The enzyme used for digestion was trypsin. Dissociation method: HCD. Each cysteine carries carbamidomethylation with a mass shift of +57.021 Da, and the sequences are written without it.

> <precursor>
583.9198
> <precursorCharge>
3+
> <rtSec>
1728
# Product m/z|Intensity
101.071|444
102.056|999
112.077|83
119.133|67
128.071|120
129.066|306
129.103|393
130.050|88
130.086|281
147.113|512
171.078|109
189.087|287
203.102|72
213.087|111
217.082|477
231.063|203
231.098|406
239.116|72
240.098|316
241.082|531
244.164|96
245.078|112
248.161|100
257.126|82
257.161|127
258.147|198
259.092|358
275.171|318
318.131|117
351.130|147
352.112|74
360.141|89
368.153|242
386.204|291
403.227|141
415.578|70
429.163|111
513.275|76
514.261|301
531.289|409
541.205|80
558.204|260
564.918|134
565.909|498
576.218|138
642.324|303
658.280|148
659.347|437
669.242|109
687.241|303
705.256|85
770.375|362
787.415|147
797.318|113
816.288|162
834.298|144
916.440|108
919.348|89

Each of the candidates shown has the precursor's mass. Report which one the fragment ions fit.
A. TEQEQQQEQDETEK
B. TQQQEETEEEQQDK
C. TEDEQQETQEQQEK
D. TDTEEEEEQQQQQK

(D)

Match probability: 0.99
Peak annotations:
* 101.071 = Imm-Q
* 102.056 = Imm-E
* 129.103 = y1-H2O+
* 130.086 = y1-NH3+
* 147.113 = y1+
* 189.087 = a2+
* 203.102 = int. TE-CO
* 213.087 = int. TE-H2O
* 217.082 = b2+
* 231.098 = int. TE
* 241.082 = int. EE-H2O
* 257.126 = int. QQ
* 257.161 = y2-H2O+
* 258.147 = y2-NH3+
* 259.092 = int. EE
* 275.171 = y2+
* 318.131 = b3+
* 360.141 = int. TEE
* 386.204 = y3-NH3+
* 403.227 = y3+
* 429.163 = b4-H2O+
* 513.275 = y4-H2O+
* 514.261 = y4-NH3+
* 531.289 = y4+
* 558.204 = b5-H2O+
* 576.218 = b5+
* 642.324 = y5-NH3+
* 659.347 = y5+
* 687.241 = b6-H2O+
* 705.256 = b6+
* 770.375 = y6-NH3+
* 787.415 = y6+
* 816.288 = b7-H2O+
* 834.298 = b7+
* 916.440 = y7+